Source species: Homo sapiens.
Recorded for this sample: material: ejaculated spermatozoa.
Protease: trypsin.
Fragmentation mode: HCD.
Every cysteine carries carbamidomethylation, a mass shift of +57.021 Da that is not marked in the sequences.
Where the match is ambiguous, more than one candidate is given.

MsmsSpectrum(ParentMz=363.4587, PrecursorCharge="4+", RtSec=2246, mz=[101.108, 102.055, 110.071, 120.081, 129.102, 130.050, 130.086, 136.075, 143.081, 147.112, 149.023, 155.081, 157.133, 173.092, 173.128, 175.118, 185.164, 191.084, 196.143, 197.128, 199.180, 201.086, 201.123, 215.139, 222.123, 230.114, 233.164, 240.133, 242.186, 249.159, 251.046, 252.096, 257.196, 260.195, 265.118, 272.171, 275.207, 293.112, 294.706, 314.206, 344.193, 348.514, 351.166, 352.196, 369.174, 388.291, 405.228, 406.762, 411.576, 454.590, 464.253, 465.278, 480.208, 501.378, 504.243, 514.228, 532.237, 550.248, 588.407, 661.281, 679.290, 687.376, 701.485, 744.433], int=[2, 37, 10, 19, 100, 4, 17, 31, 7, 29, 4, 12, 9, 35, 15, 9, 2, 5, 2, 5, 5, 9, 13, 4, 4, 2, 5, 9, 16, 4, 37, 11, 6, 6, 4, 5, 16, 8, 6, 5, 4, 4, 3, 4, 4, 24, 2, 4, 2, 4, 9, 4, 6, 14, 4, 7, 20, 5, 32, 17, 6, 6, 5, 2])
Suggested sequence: AEEKYEISLLKK (prob. 0.99)
Chemical formula: C66H111N15O21 | Calculated mass: 1449.8079 Da | Mass error: -1.5 ppm | Intensity explained: 52% | Cleavages seen: 7 of 11 | Species: Homo sapiens | Neutral mass: 1449.806 Da
Annotation:
- immonium K, 101.11
- immonium E, 102.06
- y1-H2O, 129.10
- y1-NH3, 130.09
- immonium Y, 136.08
- y1, 147.11
- a2, 173.09
- b2, 201.09
- y2-H2O, 257.20
- y2, 275.21
- y5++, 294.71
- internal ISL, 314.21
- y3, 388.29
- y7-H2O++, 406.76
- y4, 501.38
- internal EEKY, 550.25
- y5, 588.41
- y6, 701.49